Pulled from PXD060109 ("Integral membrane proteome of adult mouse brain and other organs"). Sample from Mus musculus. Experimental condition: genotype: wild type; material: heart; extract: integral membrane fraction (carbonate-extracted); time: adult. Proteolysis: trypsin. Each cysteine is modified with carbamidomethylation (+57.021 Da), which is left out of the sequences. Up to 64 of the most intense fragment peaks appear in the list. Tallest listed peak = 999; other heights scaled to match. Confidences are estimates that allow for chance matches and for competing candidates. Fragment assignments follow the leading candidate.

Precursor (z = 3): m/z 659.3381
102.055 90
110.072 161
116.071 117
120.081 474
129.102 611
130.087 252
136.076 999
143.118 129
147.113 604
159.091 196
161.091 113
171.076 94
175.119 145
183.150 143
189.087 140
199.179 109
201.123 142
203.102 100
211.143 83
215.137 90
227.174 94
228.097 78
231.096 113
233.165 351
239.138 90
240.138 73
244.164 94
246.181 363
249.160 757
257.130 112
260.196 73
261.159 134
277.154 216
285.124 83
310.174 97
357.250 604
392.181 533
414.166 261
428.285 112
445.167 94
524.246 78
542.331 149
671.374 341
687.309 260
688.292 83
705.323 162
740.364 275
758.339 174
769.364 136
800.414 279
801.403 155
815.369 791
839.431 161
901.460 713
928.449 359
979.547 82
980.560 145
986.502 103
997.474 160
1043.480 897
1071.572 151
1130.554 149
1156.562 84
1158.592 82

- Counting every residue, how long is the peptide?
  Peptide length = 19 residues.

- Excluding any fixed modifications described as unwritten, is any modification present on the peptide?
  No, none to report.

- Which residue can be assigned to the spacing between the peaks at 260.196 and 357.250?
  The residue matching the gap of 97.054 is proline (P), residue mass 97.053.

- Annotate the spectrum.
  147.11 (y1); 260.20 (y2); 357.25 (y3); 428.29 (y4); 542.33 (y5); 671.37 (y6); 800.41 (y7); 901.46 (y8); 1071.57 (y10); 1158.59 (y11); 801.40 (y16^2); 261.16 (b2); 705.32 (b7); 129.10 (y1-18); 130.09 (y1-17); 687.31 (b7-18); 688.29 (b7-17); 233.17 (a2); 102.06 (imm E); 120.08 (imm F)

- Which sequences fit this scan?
  1. IFNSGADLSGITEENAPLK, very strong

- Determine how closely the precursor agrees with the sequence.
  m/z (calc) = 659.3372; error = +1.3 ppm.

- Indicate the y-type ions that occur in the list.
  y1, y2, y3, y4, y5, y6, y7, y8, y10, y11 and y16.

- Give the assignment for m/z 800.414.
  m/z 800.414 is assigned as y7, that is, the last 7 residues (EENAPLK), charge 1+.

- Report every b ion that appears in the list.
  b2 and b7.